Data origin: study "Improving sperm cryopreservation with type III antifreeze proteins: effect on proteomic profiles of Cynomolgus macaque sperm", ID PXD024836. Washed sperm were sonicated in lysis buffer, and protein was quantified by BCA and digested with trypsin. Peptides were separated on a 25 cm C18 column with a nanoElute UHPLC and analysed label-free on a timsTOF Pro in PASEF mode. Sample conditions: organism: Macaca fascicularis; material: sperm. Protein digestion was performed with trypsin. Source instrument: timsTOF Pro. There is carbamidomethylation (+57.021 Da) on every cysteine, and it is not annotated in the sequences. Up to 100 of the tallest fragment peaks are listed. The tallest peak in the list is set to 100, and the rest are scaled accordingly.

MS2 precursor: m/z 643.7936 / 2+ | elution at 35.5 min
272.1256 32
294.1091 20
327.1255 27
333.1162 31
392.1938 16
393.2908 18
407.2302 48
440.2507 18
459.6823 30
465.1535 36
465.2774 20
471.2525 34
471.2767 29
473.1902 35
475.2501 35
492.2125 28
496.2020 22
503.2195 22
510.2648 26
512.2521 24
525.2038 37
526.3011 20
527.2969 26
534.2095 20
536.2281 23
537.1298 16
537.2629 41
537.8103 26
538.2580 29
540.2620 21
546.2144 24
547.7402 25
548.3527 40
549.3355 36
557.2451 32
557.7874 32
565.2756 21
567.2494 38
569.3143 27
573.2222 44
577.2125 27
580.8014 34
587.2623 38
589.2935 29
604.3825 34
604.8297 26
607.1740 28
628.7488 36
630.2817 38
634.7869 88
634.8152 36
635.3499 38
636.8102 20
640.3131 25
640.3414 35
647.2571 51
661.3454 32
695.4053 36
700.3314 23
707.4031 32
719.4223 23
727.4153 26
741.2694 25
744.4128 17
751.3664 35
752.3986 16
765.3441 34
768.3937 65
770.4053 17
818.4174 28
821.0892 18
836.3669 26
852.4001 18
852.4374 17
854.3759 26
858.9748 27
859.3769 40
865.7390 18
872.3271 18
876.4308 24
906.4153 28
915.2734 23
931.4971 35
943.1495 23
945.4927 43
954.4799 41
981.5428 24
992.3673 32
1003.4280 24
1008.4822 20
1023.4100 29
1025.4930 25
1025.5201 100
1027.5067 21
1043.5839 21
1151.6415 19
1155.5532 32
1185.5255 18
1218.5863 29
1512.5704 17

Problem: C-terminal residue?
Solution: The residue is lysine (K).

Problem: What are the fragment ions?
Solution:
  526.30 y4
  640.34 y5 +N
  768.39 y6 +Q
  954.48 y7 +W
  1025.52 y8 +A
  1185.53 y9 +C
  333.12 b3 +TCA
  647.26 b5 +WQ
  1003.43 b8 +NEI
  751.37 y6-NH3
  1008.48 y8-NH3
  872.33 b7-H2O
  634.79 precursor-H2O++

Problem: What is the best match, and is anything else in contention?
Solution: TCAWQNEIHK (very strong, 99%)

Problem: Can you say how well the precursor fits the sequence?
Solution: The error is -11.4 ppm, given a calculated m/z of 643.8010.

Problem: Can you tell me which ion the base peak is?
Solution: m/z 1025.5201, ion y8, the last 8 residues (AWQNEIHK), charge 1+.

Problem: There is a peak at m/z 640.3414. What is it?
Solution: That's y5 at m/z 640.3414, in other words the last 5 residues (NEIHK), charge 1+.

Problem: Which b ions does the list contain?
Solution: b3, b5 and b8.